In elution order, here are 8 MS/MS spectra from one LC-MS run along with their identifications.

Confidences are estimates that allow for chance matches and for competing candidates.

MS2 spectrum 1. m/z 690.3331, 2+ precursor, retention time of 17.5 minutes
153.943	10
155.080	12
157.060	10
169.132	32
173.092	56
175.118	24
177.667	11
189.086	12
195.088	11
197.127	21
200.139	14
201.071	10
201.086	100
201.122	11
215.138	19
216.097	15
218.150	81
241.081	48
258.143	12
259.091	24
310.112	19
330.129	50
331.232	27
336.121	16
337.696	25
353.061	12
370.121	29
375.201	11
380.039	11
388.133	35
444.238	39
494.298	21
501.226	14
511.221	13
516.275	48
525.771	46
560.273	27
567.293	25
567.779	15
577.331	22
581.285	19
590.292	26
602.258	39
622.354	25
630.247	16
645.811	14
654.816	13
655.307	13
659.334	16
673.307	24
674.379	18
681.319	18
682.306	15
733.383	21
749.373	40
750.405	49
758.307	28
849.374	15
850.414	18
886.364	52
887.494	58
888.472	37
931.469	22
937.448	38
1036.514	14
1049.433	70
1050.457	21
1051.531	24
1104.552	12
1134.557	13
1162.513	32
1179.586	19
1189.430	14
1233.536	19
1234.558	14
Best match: AEEYHQQYLAK - firm, 99%
PTMs: none | Formula: C62H90N16O20 | Calculated monoisotopic mass: 1378.6517 Da | Bond coverage: 10 of 10 | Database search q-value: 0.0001 | Order taken from the database: none
Annotated peaks:
173.092  a2
200.139  y2-18
201.086  b2
201.122  y2-17
218.150  y2
241.081  internal EE-18
259.091  internal EE
330.129  b3
331.232  y3
444.238  y7^2
494.298  y4
525.771  y8^2
581.285  y9-18^2
590.292  y9^2
602.258  a5
622.354  y5
630.247  b5
645.811  y10-18^2
654.816  y10^2
681.319  precursor-18^2
733.383  y6-17
750.405  y6
758.307  b6
886.364  b7
1049.433  b8
1162.513  b9
1179.586  y9
1233.536  b10

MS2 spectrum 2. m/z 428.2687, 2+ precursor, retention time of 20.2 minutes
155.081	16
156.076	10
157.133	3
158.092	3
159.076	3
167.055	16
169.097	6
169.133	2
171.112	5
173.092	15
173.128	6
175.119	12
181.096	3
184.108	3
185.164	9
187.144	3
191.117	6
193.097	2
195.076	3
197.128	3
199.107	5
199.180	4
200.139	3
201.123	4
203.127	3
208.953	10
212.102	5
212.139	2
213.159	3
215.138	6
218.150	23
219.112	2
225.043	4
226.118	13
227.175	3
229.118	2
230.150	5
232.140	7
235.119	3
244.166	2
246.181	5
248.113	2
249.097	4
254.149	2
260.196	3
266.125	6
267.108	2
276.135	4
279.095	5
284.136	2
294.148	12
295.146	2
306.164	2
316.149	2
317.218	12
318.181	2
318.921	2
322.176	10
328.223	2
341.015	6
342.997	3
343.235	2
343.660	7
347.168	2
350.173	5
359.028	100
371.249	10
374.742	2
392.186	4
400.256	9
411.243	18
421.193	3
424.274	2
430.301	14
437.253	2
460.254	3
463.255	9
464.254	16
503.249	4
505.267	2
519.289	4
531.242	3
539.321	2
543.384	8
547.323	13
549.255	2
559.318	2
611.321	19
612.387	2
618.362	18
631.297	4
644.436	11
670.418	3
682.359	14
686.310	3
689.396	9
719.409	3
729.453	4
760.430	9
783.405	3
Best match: NPTILVAK - good, 90%
PTMs: none | Formula: C39H70N10O11 | Calculated monoisotopic mass: 854.5226 Da | Bond coverage: 6 of 7 | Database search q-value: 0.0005 | Order taken from the database: A7-K8
Annotated peaks:
184.108  a2
195.076  b2-17
200.139  y2-18
201.123  y2-17
212.102  b2
218.150  y2
317.218  y3
371.249  y7^2
430.301  y4
539.321  b5
543.384  y5
644.436  y6

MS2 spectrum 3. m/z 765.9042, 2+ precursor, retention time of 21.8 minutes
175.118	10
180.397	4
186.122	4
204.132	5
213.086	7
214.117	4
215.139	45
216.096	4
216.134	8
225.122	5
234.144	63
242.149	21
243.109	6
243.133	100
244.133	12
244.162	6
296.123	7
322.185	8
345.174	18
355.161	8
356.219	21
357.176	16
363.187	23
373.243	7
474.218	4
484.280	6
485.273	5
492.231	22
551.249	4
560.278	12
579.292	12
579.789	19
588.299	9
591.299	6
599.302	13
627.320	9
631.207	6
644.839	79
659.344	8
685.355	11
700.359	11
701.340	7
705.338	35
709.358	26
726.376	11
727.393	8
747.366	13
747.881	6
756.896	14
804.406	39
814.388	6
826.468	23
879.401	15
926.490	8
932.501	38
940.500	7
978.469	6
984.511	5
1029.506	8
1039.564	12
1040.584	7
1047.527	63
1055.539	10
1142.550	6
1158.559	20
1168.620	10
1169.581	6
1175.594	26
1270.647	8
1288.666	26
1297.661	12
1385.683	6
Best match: LELQDKVNVEESK - firm, 99%
PTMs: none | Formula: C65H111N17O25 | Calculated monoisotopic mass: 1529.7937 Da | Bond coverage: 11 of 12 | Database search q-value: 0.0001 | Order taken from the database: S12-K13
Annotated peaks:
186.122  internal VN-28
214.117  internal VN
215.139  a2
216.134  y2-18
225.122  b2-18
234.144  y2
242.149  internal LQ
243.133  b2
345.174  y3-18
356.219  b3
357.176  internal LQD
363.187  y3
474.218  y4-18
484.280  b4
485.273  internal LQDK
492.231  y4
579.292  y10-18^2
579.789  y10-17^2
588.299  y10^2
591.299  y5
599.302  b5
644.839  y11^2
700.359  y12-18^2
705.338  y6
709.358  y12^2
727.393  b6
756.896  precursor-18^2
804.406  y7
826.468  b7
932.501  y8
940.500  b8
1029.506  y9-18
1039.564  b9
1047.527  y9
1158.559  y10-17
1168.620  b10
1175.594  y10
1270.647  y11-18
1288.666  y11
1297.661  b11

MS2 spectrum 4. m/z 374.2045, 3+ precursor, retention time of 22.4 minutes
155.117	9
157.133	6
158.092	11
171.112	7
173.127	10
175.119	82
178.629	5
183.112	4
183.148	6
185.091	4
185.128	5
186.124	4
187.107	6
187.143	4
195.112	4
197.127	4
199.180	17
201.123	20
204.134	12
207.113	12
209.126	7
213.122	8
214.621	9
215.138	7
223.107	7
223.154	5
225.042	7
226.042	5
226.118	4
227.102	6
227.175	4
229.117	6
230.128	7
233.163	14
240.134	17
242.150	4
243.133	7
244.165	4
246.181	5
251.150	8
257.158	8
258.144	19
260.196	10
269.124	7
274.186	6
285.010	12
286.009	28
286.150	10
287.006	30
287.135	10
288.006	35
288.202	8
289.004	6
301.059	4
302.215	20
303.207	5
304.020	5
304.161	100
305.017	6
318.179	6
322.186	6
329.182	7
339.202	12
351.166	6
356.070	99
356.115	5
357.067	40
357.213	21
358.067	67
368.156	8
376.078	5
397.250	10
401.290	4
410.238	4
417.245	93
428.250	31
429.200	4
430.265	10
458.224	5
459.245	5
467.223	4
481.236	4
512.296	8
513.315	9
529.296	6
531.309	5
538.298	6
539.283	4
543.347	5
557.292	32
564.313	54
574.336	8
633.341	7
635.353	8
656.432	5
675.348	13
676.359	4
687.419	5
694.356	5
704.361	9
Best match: KEVAEFIER - good, 90%
PTMs: none | Formula: C50H81N13O16 | Calculated monoisotopic mass: 1119.5924 Da | Bond coverage: 7 of 8 | Order taken from the database: K1-E2
Annotated peaks:
158.092  y1-17
175.119  y1
209.126  y3^2
240.134  b2-18
258.144  b2
286.150  y2-18
287.135  y2-17
304.161  y2
339.202  b3-18
357.213  b3
410.238  b4-18
417.245  y3
428.250  b4
429.200  internal EVAE
529.296  a5
539.283  b5-18
557.292  b5
564.313  y4
675.348  y5-18
704.361  b6

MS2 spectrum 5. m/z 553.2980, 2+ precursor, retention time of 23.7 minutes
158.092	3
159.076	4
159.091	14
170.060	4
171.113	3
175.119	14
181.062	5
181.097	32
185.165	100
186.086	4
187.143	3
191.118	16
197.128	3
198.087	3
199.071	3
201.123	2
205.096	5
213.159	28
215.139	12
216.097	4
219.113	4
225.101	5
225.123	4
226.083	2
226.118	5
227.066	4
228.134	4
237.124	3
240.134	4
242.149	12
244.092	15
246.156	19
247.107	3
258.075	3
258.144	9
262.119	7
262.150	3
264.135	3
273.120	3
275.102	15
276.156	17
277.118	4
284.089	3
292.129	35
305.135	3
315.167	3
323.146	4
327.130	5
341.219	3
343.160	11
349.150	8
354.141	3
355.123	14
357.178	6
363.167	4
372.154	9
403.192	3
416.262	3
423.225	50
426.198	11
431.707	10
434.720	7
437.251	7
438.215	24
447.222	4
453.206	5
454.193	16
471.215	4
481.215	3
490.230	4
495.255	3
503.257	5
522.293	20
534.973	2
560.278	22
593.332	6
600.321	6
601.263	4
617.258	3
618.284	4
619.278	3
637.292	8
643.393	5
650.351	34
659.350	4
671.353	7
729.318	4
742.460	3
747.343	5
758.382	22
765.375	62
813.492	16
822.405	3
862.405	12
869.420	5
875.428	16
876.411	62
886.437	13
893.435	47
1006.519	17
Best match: VLQDGAVFEK - firm, 99%
PTMs: none | Formula: C50H80N12O16 | Calculated monoisotopic mass: 1104.5815 Da | Bond coverage: 8 of 9 | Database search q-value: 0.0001 | Order taken from the database: E9-K10
Annotated peaks:
171.113  internal AV
185.165  a2
213.159  b2
216.097  internal QD-28
228.134  internal GAV
242.149  internal LQ
244.092  internal QD
258.144  y2-18
276.156  y2
277.118  internal FE
341.219  b3
343.160  internal DGAV
357.178  internal LQD
372.154  internal QDGA
423.225  y3
438.215  y8-18^2
447.222  y8^2
495.255  b5-18
522.293  y4
593.332  y5
650.351  y6
765.375  y7
875.428  y8-18
876.411  y8-17
893.435  y8
1006.519  y9
Looks chimeric with: AFQSAYYVR [z=2] - y1 175.119, b2 219.113, y3 437.251, y5 671.353, y6 758.382, y7 886.437

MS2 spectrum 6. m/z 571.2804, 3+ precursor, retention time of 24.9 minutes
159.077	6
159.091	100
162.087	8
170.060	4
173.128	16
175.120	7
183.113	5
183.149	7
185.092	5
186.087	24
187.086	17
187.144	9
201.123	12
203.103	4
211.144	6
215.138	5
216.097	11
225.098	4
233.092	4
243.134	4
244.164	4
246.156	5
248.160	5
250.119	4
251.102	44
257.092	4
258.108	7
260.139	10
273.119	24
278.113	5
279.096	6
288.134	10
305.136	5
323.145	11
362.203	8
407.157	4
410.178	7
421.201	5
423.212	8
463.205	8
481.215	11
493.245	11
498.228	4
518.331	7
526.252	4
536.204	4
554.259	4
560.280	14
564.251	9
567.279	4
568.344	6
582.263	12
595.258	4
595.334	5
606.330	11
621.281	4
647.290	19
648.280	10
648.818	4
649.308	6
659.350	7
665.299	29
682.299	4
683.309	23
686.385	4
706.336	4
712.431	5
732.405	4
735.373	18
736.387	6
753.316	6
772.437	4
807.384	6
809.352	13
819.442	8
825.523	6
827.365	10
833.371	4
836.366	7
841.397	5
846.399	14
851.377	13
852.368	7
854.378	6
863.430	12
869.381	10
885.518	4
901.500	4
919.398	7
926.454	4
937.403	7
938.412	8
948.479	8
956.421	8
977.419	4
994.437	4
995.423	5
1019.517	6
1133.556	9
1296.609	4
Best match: VTTNYNAESHTFSLK - good, 90%
PTMs: none | Formula: C75H114N20O26 | Calculated monoisotopic mass: 1710.8213 Da | Bond coverage: 8 of 14 | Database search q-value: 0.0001 | Order taken from the database: V1-T2, T3-N4, H10-F12, S13-K15
Annotated peaks:
173.128  a2
183.113  b2-18
201.123  b2
567.279  y10^2
648.818  y11^2
683.309  b12^2
732.405  y6
819.442  y7
948.479  y8
1019.517  y9
1133.556  y10
1296.609  y11
Looks chimeric with: DYQELMNTK [z=2] - y2 248.160, b2 279.096, y3 362.203, b3 407.157, y4 493.245, y5 606.330, y6 735.373, y7 863.430

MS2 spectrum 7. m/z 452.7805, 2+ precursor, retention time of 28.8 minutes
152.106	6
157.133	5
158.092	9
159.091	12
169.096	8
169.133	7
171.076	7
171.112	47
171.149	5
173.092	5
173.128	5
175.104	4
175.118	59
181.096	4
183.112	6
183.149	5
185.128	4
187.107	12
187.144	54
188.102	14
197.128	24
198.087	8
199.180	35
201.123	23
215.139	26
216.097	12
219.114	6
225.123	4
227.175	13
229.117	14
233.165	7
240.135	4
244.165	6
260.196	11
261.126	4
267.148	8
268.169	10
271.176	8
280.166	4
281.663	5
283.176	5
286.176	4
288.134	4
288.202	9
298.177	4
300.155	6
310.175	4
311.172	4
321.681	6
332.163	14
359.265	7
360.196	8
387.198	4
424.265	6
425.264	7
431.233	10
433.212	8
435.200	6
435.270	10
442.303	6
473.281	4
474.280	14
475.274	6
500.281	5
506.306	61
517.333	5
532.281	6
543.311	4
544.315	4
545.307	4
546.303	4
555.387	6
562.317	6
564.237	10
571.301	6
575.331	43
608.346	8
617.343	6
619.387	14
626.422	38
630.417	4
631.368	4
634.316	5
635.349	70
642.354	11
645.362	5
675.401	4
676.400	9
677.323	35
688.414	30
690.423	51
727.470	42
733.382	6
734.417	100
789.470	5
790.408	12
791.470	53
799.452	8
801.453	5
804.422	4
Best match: ITALM[Oxidation]VLK - firm, 99%
PTMs: oxidation on M5 | Formula: C41H77N9O11S | Calculated monoisotopic mass: 903.5463 Da | Bond coverage: 6 of 7 | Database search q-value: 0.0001 | Order taken from the database: L7-K8
Annotated peaks:
187.144  a2
197.128  b2-18
215.139  b2
260.196  y2
268.169  b3-18
286.176  b3
332.163  internal ALM[Oxidation]
359.265  y3
360.196  internal LM[Oxidation]V
431.233  internal ALM[Oxidation]V
433.212  internal TALM[Oxidation]
442.303  y4-64
473.281  internal LM[Oxidation]VL
506.306  y4
546.303  b5
555.387  y5-64
619.387  y5
626.422  y6-64
645.362  b6
690.423  y6
727.470  y7-64
791.470  y7

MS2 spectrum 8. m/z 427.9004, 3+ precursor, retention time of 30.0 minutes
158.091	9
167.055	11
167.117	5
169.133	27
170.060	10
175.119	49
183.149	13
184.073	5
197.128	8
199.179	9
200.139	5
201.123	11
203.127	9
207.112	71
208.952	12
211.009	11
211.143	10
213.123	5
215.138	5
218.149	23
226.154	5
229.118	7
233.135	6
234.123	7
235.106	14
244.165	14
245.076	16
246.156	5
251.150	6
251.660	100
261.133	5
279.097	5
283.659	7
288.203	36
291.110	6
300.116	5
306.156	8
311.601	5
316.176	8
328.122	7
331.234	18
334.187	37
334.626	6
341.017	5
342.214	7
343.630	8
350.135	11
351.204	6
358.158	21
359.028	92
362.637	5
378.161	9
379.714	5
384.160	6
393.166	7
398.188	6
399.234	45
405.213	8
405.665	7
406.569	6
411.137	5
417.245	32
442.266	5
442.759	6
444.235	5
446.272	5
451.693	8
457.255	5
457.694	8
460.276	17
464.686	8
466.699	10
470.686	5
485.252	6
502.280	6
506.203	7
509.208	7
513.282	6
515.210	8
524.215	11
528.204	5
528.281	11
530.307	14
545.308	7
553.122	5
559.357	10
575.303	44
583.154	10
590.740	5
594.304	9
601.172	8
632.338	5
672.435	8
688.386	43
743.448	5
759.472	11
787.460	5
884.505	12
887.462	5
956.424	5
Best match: M[Oxidation]IHPVIDELAK - firm, 99%
PTMs: oxidation on M1 | Formula: C57H96N14O17S | Calculated monoisotopic mass: 1280.6799 Da | Bond coverage: 7 of 10 | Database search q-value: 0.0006 | Order taken from the database: M1-H3, A10-K11
Annotated peaks:
197.128  b2-64
200.139  y2-18
201.123  y2-17
218.149  y2
233.135  a2
331.234  y3
334.187  b3-64
398.188  b3
406.569  precursor-64^3
442.266  y4-18
442.759  y8^2
460.276  y4
502.280  y9-18^2
530.307  b5-64
575.303  y5
594.304  b5
688.386  y6
787.460  y7
884.505  y8
887.462  b8-64

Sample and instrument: Taxon: Nicotiana benthamiana. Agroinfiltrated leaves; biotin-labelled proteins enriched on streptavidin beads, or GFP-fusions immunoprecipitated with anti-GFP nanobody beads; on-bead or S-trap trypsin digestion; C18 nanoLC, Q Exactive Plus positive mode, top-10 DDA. Sample details: material: leaf; treatment: biotin labelling; time: 2 h; extract: streptavidin enrichment of biotinylated proteins. Digestion of the proteins employed trypsin. Spectra were acquired by HCD fragmentation.